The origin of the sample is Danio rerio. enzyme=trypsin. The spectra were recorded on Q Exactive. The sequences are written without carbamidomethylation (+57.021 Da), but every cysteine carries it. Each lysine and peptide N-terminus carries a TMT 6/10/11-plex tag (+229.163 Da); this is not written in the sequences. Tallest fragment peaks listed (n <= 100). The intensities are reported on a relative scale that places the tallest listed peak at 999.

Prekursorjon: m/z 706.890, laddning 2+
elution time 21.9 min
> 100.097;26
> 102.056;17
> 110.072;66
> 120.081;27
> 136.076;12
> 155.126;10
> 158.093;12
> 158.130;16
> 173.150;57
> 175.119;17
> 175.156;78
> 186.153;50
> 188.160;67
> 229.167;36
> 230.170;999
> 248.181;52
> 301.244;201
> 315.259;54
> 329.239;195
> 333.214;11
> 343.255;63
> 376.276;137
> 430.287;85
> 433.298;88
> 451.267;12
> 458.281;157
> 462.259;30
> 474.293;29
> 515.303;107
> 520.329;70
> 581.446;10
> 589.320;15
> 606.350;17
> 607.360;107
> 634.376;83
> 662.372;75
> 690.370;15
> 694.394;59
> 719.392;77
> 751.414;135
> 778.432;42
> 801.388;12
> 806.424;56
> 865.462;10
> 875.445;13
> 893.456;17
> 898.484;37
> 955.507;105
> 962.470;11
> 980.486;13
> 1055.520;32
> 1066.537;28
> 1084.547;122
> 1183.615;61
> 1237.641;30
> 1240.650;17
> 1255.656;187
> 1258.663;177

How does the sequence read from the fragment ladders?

For precursor m/z 706.890 and charge 2+: neutral mass 1411.765 Da.

Starting from water plus a proton (19.018), the y series reads from the C-terminus:
y1 376.276: +357.258 = K(+229.16)
y2 433.298: +57.022 = G
y3 520.329: +87.031 = S
y4 607.360: +87.031 = S
y5 694.394: +87.034 = S
y6 751.414: +57.020 = G
y7 898.484: +147.070 = F
y8 955.507: +57.023 = G
y9 1084.547: +129.040 = E
Remaining mass between the last y ion and MH+: 328.23 = V with the terminal +229.16

Start at 1.007 (a proton) and follow the b series from the N-terminus:
b1 329.239: +328.232 = V with the terminal +229.16
b2 458.281: +129.042 = E
b3 515.303: +57.022 = G
b4 662.372: +147.069 = F
b5 719.392: +57.020 = G
b6 806.424: +87.032 = S
b7 893.456: +87.032 = S
b8 980.486: +87.030 = S
Taking water and the last b ion from MH+ leaves 414.28 = a gap consistent with G + K(+229.16)

VEGFGSSSGK matches; calculated mass 1411.771 Da.

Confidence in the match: very strong
Assignments: immonium E = 102.056; immonium F = 120.081; intact tag = 230.170; a1 = 301.244; b1 = 329.239; y1 = 376.276; a2 = 430.287; y2 = 433.298; b2 = 458.281; b3 = 515.303; y3 = 520.329; y4 = 607.360; a4 = 634.376; b4 = 662.372; y5 = 694.394; b5 = 719.392; y6 = 751.414; a6 = 778.432; b6 = 806.424; a7 = 865.462; b7-H2O = 875.445; b7 = 893.456; y7 = 898.484; y8 = 955.507; b8-H2O = 962.470; b8 = 980.486; y9-H2O = 1066.537; y9 = 1084.547